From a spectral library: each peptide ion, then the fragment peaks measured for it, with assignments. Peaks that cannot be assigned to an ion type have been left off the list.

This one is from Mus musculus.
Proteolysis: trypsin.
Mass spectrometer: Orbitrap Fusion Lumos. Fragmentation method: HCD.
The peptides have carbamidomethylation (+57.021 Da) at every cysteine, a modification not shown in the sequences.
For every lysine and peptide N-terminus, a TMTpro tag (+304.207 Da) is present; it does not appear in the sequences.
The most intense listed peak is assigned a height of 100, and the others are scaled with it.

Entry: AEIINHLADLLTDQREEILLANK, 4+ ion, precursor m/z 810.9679
110.071[67] "imm H", 305.215[13] "whole tag", 451.320[28] "y1+", 491.787[69] "b6++", 505.295[15] "b2+",
548.331[24] "b7++", 565.364[23] "y2+", 583.850[11] "b8++", 618.379[36] "b3+", 636.400[28] "y3+",
641.360[44] "b9++", 697.906[11] "b10++", 731.462[42] "b4+", 749.489[12] "y4+", 750.449[10] "y10-H2O++",
756.076[19] "b17+++", 759.453[39] "y10++", 845.506[100] "b5+", 862.485[9] "b13++", 867.483[10] "y12++",
924.034[16] "y13++", 980.573[28] "y14++", 1038.093[22] "y15++", 1073.607[60] "y16++", 1130.152[24] "y17++"
Assignment confidence: confident, 99%

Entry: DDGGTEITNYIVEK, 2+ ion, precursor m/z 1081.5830
305.215[31] "whole tag", 379.163[13] "internal TNY", 391.198[13] "internal NYI", 420.243[47] "b1+", 451.320[100] "y1+",
535.269[81] "b2+", 580.363[68] "y2+", 679.432[64] "y3+", 732.349[16] "b5-H2O+", 750.360[34] "b5+",
792.516[29] "y4+", 879.406[91] "b6+", 955.575[14] "y5+", 964.496[15] "a7+", 992.493[49] "b7+",
1075.528[18] "b8-H2O+", 1170.673[16] "y7+", 1207.576[30] "b9+", 1370.638[32] "b10+"
Assignment confidence: confident, 99%

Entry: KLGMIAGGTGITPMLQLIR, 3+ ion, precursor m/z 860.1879
175.119[39] "y1+", 242.150[16] "internal LQ", 305.215[18] "whole tag", 369.263[24] "b1++", 454.316[36] "b3++",
519.836[100] "b4++", 576.378[63] "b5++", 611.896[46] "b6++", 640.408[18] "b7++", 668.917[20] "b8++",
719.444[14] "b9++", 747.953[40] "b10++", 804.495[15] "b11++", 855.017[17] "b12++", 870.524[70] "y7+",
971.573[44] "y8+", 1141.678[35] "y10+", 1242.726[16] "y11+", 1299.750[18] "y12+", 1356.770[60] "y13+",
1427.806[65] "y14+", 1540.891[20] "y15+", 1728.954[23] "y17+", 1842.043[17] "y18+"
Assignment confidence: confident, 99%